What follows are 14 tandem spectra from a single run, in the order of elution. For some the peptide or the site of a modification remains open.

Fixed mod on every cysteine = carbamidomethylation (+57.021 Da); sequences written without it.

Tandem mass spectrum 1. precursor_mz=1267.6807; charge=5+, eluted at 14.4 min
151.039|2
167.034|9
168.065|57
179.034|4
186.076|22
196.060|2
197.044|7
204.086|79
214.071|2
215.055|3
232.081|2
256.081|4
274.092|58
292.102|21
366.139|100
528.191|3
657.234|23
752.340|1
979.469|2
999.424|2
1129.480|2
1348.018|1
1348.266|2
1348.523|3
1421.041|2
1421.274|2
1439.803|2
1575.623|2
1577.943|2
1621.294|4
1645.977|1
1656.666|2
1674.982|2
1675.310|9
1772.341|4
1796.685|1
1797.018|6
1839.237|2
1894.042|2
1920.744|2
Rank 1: no reliable match
Observed mass: 6333.367 Da

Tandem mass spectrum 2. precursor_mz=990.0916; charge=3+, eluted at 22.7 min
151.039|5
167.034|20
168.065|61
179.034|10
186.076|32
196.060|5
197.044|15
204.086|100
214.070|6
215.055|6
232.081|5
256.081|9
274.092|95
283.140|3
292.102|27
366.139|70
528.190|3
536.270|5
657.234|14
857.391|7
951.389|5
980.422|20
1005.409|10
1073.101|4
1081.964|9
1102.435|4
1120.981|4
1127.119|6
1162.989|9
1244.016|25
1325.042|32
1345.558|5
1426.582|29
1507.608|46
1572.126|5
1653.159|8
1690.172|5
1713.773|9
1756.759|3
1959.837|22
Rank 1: none found
Observed mass: 2967.253 Da

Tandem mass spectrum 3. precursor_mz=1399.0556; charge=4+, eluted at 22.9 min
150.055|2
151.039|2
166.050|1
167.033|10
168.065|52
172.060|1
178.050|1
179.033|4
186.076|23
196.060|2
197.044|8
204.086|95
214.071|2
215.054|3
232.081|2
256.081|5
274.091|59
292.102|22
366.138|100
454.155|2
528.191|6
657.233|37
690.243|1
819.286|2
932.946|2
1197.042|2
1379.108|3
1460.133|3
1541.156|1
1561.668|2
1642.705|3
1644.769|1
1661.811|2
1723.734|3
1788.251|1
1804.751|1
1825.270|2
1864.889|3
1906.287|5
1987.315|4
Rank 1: unassigned
Observed mass: 5592.193 Da

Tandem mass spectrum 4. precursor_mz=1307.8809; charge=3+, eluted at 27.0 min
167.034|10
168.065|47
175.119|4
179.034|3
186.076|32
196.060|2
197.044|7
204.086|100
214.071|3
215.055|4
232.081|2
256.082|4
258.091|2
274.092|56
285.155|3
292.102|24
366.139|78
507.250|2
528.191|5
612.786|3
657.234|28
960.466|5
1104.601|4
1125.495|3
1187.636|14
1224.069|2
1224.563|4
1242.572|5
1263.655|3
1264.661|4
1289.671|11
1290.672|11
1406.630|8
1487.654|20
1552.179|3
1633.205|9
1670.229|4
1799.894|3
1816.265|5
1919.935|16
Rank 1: none found
Observed mass: 3920.621 Da

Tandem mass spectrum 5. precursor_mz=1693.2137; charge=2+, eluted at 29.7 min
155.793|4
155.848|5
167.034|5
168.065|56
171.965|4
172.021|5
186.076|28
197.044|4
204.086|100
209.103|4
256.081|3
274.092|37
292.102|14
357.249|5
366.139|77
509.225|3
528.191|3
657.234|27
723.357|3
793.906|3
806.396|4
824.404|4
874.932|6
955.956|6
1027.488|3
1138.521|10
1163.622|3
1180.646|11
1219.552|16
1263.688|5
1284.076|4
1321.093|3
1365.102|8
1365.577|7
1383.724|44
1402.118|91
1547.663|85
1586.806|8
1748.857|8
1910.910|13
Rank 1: HAN[Glycan:HexNAc4Hex5NeuAc2]WTLTPLK [strong, 90%]
Error: +0.1 ppm
Observed mass: 3384.413 Da
Order not fixed by the main ion series: H1-A2, N3-W4, T5-L6, P8-K10
Assignments: 168.065 = HexNAc-2H2O; 186.076 = HexNAc-H2O; 204.086 = HexNAc; 209.103 = b(2)+; 274.092 = NeuAc-H2O; 292.102 = NeuAc; 357.249 = y(3)+; 366.139 = HexHexNAc; 509.225 = b(4)+; 528.191 = Hex2HexNAc; 657.234 = HexHexNAcNeuAc; 723.357 = b(6)+; 793.906 = Y2++; 806.396 = b(7)-H2O+; 824.404 = b(7)+; 874.932 = Y3++; 955.956 = Y4++; 1180.646 = Y0+; 1383.724 = Y1+; 1586.806 = Y2+; 1748.857 = Y3+; 1910.910 = Y4+

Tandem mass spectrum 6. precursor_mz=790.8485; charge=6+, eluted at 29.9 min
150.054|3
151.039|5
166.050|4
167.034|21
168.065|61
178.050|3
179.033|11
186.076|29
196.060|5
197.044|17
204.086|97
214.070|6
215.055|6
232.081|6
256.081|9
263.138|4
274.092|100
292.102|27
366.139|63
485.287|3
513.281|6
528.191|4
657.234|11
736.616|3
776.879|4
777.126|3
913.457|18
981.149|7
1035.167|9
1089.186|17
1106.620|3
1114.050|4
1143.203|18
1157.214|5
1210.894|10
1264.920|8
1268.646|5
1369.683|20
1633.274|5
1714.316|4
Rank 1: no reliable match
Observed mass: 4739.047 Da

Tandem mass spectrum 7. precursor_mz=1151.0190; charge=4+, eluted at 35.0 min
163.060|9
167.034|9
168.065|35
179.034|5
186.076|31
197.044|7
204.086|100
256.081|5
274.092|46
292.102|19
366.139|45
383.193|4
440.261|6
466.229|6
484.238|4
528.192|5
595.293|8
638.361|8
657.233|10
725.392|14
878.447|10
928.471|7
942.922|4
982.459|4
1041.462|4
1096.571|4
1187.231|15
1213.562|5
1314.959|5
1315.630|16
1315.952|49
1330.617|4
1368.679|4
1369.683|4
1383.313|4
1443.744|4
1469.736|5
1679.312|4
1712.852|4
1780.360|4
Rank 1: no confident match
Observed mass: 4600.047 Da

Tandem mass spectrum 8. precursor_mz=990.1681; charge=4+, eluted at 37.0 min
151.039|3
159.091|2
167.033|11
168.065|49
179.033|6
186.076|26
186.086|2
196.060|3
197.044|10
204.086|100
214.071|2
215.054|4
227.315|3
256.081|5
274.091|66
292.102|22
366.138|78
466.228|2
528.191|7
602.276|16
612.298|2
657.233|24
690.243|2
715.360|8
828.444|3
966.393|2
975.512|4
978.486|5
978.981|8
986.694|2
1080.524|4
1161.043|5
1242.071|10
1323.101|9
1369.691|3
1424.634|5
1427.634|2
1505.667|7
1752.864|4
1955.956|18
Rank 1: YTGN[Glycan:HexNAc4Hex5NeuAc2]ASALFILPDQDK [strong, 90%]
Error: -0.5 ppm
Observed mass: 3956.643 Da
Order not fixed by the main ion series: Y1-L8, P12-K16
Assignments: 168.065 = HexNAc-2H2O; 186.076 = HexNAc-H2O; 186.086 = NA internal; 204.086 = HexNAc; 274.091 = NeuAc-H2O; 292.102 = NeuAc; 366.138 = HexHexNAc; 528.191 = Hex2HexNAc; 602.276 = y(5)+; 657.233 = HexHexNAcNeuAc; 715.360 = y(6)+; 828.444 = y(7)+; 975.512 = y(8)+; 978.486 = Y1++; 978.981 = Y1++ isotope; 1161.043 = Y3++; 1242.071 = Y4++; 1323.101 = Y5++; 1752.864 = Y0+; 1955.956 = Y1+

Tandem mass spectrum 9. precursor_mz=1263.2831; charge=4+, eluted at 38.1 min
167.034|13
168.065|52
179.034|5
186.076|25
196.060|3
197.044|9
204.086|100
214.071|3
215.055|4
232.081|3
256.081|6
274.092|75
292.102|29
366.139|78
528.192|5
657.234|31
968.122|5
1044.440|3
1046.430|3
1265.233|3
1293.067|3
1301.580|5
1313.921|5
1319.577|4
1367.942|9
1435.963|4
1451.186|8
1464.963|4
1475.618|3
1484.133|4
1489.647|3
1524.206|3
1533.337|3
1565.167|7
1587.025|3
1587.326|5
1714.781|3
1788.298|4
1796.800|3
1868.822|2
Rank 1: none found
Observed mass: 5049.103 Da

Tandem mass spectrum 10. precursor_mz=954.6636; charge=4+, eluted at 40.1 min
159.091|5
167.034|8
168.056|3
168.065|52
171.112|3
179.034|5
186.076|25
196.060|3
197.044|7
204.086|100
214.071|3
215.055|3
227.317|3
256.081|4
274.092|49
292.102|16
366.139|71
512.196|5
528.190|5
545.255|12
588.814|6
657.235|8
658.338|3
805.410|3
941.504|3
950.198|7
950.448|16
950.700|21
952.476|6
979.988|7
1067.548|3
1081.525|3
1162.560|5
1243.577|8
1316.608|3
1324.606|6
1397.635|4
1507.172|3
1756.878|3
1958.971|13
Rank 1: YLGN[Glycan:HexNAc4Hex5Fuc1NeuAc1]ATAIFFLPDEGK [strong, 90%]
Error: +0.6 ppm
Observed mass: 3814.625 Da
Order not fixed by the main ion series: Y1-I8, P12-K16
Assignments: 168.065 = HexNAc-2H2O; 171.112 = LG internal; 186.076 = HexNAc-H2O; 204.086 = HexNAc; 274.092 = NeuAc-H2O; 292.102 = NeuAc; 366.139 = HexHexNAc; 512.196 = HexHexNAcFuc; 528.190 = Hex2HexNAc; 545.255 = y(5)+; 657.235 = HexHexNAcNeuAc; 658.338 = y(6)+; 805.410 = y(7)+; 952.476 = y(8)+; 979.988 = Y1++; 1081.525 = b(10)-NH3+; 1162.560 = Y3++; 1243.577 = Y4++; 1324.606 = Y5++; 1958.971 = Y1+

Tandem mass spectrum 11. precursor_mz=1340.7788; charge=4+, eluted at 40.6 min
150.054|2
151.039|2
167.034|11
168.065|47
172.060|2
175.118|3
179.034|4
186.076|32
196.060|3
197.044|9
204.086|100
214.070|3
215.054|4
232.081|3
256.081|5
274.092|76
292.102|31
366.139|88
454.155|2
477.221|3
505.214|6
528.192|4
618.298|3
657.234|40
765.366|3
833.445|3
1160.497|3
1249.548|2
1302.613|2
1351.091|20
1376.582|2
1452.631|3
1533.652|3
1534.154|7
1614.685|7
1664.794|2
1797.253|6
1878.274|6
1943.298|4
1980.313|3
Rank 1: no confident match
Observed mass: 5359.086 Da

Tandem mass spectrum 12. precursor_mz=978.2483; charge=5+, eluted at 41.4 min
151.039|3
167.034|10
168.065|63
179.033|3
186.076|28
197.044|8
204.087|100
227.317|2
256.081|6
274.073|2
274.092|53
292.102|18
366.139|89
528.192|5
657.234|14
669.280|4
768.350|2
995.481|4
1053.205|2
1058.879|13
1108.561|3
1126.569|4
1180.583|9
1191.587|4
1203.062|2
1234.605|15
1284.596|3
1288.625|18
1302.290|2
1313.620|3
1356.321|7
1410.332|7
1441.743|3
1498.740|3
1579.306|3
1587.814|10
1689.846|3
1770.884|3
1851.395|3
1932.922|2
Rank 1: unknown
Observed mass: 4886.205 Da

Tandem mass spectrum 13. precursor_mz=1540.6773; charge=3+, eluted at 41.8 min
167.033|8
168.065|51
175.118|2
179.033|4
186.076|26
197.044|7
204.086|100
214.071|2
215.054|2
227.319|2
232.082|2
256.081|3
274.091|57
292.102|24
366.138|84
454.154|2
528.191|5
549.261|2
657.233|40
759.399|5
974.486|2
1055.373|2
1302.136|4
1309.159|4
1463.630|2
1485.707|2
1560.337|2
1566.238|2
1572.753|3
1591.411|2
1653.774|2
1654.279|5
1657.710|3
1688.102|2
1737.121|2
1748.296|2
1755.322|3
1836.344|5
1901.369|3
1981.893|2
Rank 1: no peptide assigned
Observed mass: 4619.010 Da

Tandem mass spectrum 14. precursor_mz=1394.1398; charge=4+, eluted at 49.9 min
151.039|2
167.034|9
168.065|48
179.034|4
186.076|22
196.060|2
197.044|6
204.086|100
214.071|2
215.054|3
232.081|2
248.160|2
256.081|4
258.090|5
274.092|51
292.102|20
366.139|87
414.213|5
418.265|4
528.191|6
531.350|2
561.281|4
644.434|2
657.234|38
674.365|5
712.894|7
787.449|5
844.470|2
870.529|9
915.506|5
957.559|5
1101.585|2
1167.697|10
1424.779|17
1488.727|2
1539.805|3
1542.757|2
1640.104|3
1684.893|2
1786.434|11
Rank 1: LYHFLLGAWSLN[Glycan:HexNAc4Hex5NeuAc2]ATELDPCPLSPELLGLTK [strong, 90%]
Error: +0.9 ppm
Observed mass: 5572.530 Da
Order not fixed by the main ion series: L1-H3, S10-L16, P18-C19, P20-L21, P23-E24, G27-L28, T29-K30
Assignments: 168.065 = HexNAc-2H2O; 186.076 = HexNAc-H2O; 204.086 = HexNAc; 248.160 = y(2)+; 258.090 = PC internal; 274.092 = NeuAc-H2O; 292.102 = NeuAc; 366.139 = HexHexNAc; 414.213 = b(3)+; 418.265 = y(4)+; 528.191 = Hex2HexNAc; 531.350 = y(5)+; 561.281 = b(4)+; 644.434 = y(6)+; 657.234 = HexHexNAcNeuAc; 674.365 = b(5)+; 712.894 = y(13)++; 787.449 = b(6)+; 844.470 = b(7)+; 870.529 = y(8)+; 915.506 = b(8)+; 957.559 = y(9)+; 1101.585 = b(9)+; 1167.697 = y(11)+; 1424.779 = y(13)+; 1539.805 = y(14)+; 1684.893 = Y0++; 1786.434 = Y1++

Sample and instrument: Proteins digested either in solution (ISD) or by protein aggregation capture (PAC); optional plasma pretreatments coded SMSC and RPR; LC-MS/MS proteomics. Sample details: material: plasma. For digestion, trypsin was used. Fragmentation was done with HCD.